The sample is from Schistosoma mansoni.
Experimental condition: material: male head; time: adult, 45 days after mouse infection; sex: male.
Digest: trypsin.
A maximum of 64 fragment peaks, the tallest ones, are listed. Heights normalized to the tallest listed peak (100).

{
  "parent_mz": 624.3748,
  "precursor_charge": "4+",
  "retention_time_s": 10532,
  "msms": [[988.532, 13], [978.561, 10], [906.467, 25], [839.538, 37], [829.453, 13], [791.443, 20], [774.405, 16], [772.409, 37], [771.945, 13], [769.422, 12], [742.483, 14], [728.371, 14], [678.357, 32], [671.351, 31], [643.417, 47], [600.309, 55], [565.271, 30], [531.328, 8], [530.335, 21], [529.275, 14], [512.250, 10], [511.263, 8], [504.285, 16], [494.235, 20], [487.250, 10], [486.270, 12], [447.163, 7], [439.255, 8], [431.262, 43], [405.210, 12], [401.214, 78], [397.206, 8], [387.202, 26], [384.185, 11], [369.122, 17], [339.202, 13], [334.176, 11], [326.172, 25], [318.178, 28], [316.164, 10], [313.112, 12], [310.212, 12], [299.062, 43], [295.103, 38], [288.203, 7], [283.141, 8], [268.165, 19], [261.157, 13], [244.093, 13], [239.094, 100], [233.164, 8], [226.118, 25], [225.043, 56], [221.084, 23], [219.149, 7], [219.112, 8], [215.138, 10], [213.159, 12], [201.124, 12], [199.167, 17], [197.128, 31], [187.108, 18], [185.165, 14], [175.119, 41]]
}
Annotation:
643.417	y6
431.262	y4
839.538	y8
678.357	b6
565.271	b5
318.178	y3
906.467	b8
530.335	y5
791.443	b7
494.235	b4
268.165	int GIP
774.405	b7-NH3
742.483	y7
261.157	y2
771.945	b14++
339.202	int PQL
244.093	b2
310.212	int IPV
283.141	b5++
Assignment: NELHALLDKPQLLGIPVLVLGNK, 99%
Mods: none
Theoretical neutral mass: 2493.4683 Da
Mass error: +0.7 ppm
Share of listed intensity explained: 30%
Cleavages seen: 14 of 22
Protein: ADP-ribosylation factor-like 10, arl10 (G4VC98)
Position in protein: 109-131
Taxon: Schistosoma mansoni
Measured neutral mass: 2493.470 Da
Order taken from the database: N1-E2, L3-H4, K9-G14, N22-K23